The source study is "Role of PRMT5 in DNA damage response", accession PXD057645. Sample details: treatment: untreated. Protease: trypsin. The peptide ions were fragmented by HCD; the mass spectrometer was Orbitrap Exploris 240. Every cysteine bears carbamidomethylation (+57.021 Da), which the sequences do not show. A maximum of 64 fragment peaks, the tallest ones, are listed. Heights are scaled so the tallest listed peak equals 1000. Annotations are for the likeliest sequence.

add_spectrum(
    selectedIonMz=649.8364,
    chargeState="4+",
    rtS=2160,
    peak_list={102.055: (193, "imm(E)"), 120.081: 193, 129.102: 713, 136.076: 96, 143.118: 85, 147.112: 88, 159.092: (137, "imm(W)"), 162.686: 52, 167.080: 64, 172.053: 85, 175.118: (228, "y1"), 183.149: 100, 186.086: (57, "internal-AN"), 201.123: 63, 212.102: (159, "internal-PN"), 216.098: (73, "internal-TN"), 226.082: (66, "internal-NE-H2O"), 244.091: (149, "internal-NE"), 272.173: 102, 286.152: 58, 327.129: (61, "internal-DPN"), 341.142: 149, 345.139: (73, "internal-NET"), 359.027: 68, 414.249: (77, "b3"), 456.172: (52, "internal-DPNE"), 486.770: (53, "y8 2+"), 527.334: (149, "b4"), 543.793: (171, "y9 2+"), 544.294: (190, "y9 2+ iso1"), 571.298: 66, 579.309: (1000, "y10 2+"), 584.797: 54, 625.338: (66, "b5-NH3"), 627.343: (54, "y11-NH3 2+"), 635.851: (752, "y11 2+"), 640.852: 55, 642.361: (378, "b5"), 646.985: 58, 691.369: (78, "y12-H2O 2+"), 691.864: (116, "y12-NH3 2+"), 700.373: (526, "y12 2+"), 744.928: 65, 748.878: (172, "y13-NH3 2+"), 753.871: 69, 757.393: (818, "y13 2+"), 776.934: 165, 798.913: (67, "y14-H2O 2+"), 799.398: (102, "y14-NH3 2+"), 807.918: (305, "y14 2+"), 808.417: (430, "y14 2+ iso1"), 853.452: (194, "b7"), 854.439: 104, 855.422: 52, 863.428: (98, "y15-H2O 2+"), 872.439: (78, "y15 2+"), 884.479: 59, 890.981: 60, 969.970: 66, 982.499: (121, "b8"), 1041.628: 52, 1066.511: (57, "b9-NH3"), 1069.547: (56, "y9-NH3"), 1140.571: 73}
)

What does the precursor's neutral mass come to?
It is 2595.316 Da, since (m/z − 1.00728) × 4 gives that value.

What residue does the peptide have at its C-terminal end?
Arginine, symbol R.

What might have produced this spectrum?
KVWLDPNETNEIANANSRQQIR - 99%

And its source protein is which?
Large ribosomal subunit protein eL19 (RPL19, P84098), residues 21 to 42.